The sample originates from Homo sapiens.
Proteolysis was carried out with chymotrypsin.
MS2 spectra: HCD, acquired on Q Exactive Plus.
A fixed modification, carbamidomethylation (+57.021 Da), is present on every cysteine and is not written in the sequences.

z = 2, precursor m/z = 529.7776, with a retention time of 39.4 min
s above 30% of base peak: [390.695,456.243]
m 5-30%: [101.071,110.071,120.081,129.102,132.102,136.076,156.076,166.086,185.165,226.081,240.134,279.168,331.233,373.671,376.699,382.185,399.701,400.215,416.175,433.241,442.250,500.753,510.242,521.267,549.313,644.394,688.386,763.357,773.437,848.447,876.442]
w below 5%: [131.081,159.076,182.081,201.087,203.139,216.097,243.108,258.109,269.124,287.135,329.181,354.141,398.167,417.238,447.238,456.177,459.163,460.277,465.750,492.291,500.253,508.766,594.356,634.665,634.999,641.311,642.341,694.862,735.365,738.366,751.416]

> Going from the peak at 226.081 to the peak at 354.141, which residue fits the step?
The gap amounts to 128.060; the matching residue is glutamine (Q) at residue mass 128.059.

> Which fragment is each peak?
ion	m/z
y1 +F	166.09
y2 +I	279.17
y4 +GR	492.29
y5 +G	549.31
y7²⁺ +QR	417.24
b2 +(pyro)-QN	226.08
b3 +Q	354.14
b4 +R	510.24
b7²⁺ +GGR	390.70
b8²⁺ +I	447.24
y6-NH3	688.39
y8-NH3²⁺	465.75
b7-NH3	763.36
b7-NH3²⁺	382.19
b8-NH3	876.44
p-NH3²⁺	521.27
imm Q	101.07
imm F	120.08

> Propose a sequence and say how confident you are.
(pyro)-QNQRGGRIF
P(correct): 99%